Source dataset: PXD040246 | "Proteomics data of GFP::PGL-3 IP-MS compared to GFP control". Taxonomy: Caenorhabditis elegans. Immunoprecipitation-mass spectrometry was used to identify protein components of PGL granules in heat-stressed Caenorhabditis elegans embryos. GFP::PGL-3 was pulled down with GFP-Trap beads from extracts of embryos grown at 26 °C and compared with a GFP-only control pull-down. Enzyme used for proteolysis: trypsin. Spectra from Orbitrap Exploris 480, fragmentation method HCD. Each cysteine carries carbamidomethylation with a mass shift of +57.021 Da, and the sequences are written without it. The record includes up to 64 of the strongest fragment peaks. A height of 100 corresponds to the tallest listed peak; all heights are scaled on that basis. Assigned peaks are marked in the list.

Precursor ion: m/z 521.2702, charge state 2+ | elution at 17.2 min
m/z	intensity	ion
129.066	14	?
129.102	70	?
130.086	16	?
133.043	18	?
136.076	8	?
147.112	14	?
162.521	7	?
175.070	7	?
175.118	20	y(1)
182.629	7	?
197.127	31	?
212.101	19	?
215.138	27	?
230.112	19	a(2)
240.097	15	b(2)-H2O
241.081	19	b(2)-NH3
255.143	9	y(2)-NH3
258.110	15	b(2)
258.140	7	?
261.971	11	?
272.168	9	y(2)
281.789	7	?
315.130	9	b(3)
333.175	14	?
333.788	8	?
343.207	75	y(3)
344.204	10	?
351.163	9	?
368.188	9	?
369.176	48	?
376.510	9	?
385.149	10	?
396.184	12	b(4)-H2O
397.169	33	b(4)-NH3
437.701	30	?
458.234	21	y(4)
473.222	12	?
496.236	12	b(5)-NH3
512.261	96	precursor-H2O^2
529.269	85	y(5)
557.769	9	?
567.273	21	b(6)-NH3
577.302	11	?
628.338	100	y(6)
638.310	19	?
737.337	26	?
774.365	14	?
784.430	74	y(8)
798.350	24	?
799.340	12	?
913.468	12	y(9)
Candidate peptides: {"QEGVVADAPR": "very high"}
Modifications: none | Mass error: +0.7 ppm | Share of listed intensity explained: 55% | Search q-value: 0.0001 | Organism: Caenorhabditis elegans | Measured neutral mass: 1040.526 Da